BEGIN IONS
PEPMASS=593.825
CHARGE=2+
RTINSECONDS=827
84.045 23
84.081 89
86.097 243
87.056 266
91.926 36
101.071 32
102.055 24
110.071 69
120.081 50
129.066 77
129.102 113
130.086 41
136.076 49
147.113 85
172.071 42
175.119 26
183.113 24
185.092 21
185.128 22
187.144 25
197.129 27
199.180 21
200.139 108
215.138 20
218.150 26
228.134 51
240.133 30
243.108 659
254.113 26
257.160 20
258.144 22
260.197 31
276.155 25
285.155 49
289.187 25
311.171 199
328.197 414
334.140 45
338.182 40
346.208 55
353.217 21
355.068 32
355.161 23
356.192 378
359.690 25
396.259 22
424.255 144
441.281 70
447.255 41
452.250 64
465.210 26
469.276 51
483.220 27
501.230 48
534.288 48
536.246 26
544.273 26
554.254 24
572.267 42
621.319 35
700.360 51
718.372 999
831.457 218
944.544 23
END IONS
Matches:
1) AGNIIPSSTGAAK (0.99)
Chemical formula: C50H87N15O18 | Cleavages seen: 11 of 12 | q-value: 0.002 | Protein match: Glyceraldehyde-3-phosphate dehydrogenase (Cthe_0137, A3DBP9) | Position in protein: 202-214 | Cleavage: one end was not made by the enzyme
Explained peaks: 147.113 y1, 218.150 y2, 289.187 y3, 346.208 y4, 447.255 y5, 534.288 y6, 621.319 y7, 718.372 y8, 359.690 y8++, 831.457 y9, 944.544 y10, 129.066 b2, 243.108 b3, 356.192 b4, 469.276 b5, 129.102 y1-H2O, 130.086 y1-NH3, 200.139 y2-H2O, 328.197 y4-H2O, 700.360 y8-H2O, 338.182 b4-H2O, 452.250 b5-NH3, 101.071 a2, 441.281 a5, 172.071 internal GN, 185.092 internal PS, 228.134 internal NI, 285.155 internal GNI, 501.230 internal PSSTGA, 84.081 immonium K-NH3, 86.097 immonium L/I, 87.056 immonium N

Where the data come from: Sample conditions: organism: SEM1b microbial consortium (Ruminiclostridium thermocellum, Coprothermobacter proteolyticus, Methanothermobacter thermautotrophicus and others); material: cells from culture; medium: spruce cellulose medium; time: 13 h. Protease used: trypsin. These are HCD spectra acquired on Q Exactive.